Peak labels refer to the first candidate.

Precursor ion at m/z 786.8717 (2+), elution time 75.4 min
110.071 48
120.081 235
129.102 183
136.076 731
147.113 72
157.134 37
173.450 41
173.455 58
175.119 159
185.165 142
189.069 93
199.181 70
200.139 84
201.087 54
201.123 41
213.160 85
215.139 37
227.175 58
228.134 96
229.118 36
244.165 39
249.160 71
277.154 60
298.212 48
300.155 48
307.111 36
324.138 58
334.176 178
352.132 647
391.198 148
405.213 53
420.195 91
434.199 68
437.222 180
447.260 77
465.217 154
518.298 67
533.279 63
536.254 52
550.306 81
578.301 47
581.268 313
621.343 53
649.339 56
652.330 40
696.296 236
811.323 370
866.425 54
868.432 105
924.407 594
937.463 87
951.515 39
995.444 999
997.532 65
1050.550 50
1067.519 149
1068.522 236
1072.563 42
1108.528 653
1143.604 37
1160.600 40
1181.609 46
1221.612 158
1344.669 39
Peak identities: 120.081: imm F; 136.076: imm Y; 175.119: y1; 189.069: b2; 199.181: LL-CO internal; 201.123: LD-CO internal; 227.175: LL internal; 229.118: LD internal; 249.160: YL-CO internal; 277.154: YL internal; 298.212: LLA internal; 300.155: ALD internal; 324.138: a3; 334.176: GYL internal; 352.132: b3; 434.199: y4; 437.222: a4; 447.260: GYLL internal; 465.217: b4; 550.306: a5; 578.301: b5; 581.268: y5; 621.343: a6; 649.339: b6; 696.296: y6; 811.323: y7; 924.407: y8; 995.444: y9; 1108.528: y10; 1221.612: y11
Matches:
1. MGYLLALDDFGSDR (99%)
Modified residues: none; Monoisotopic mass: 1571.7290 Da; Error: -0.1 ppm; Bonds covered: 10 of 13; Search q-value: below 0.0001; Species: Sulfurospirillum multivorans
Likely interfering peptide: KINEVLGENYFLADVFTQEK [z=3] - 147.113: y1; 652.330: y5; 866.425: y7; 937.463: y8; 997.532: b9; 1050.550: y9; 1160.600: b10

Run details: Organisms in this study: Sulfurospirillum multivorans and Sulfurospirillum cavolei NBRC 109482. Sample details: material: cells; extract: crude extract, short SDS gel cleanup. The proteins were cleaved with trypsin. Acquisition: HCD on Orbitrap Fusion.